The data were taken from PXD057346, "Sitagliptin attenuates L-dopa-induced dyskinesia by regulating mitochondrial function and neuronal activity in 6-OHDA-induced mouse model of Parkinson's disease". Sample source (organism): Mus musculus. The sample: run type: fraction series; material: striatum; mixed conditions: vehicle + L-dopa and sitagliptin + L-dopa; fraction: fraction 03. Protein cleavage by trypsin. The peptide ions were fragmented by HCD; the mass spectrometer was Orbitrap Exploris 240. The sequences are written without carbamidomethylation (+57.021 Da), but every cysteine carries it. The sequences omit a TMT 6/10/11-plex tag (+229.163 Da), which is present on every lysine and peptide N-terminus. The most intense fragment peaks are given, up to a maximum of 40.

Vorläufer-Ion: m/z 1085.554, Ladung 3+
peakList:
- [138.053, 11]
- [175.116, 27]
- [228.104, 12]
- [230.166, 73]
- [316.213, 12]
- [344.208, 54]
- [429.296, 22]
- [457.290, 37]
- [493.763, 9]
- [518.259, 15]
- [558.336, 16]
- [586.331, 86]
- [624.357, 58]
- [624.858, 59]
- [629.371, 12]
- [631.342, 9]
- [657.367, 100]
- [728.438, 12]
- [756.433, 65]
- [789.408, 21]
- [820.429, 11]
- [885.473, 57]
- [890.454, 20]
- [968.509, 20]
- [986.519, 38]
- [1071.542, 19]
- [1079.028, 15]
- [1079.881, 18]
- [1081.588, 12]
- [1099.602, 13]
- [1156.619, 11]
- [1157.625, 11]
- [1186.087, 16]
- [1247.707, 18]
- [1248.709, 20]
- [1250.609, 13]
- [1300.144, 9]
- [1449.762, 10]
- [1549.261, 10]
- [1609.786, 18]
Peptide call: NLEAVETLGSTSTICSDKTGTLTQNR
Estimated probability: 0.99
Next best: nothing close
Bond coverage: 17 of 25
Order taken from the database: S10-I14, S16-D17, G20-T21, T23-N25
Matched peaks: b4+ = 657.367; b3+ = 586.331; tag ion = 230.166; b5+ = 756.433; y9++ isotope = 624.858; y9++ = 624.357; b6+ = 885.473; b1+ = 344.208; b7+ = 986.519; b2+ = 457.290; y1+ = 175.116; a2+ = 429.296; y7+ = 789.408; y8+ = 890.454; y9+ isotope = 1248.709; b7-H2O+ = 968.509; y9+ = 1247.707; y12+ = 1609.786; prec-NH3+++ = 1079.881; a3+ = 558.336; y4+ = 518.259; b8+ = 1099.602; a5+ = 728.438; b8-H2O+ = 1081.588; a4+ = 629.371; a1+ = 316.213; b9+ isotope = 1157.625; b9+ = 1156.619; y11+ = 1449.762; y5+ = 631.342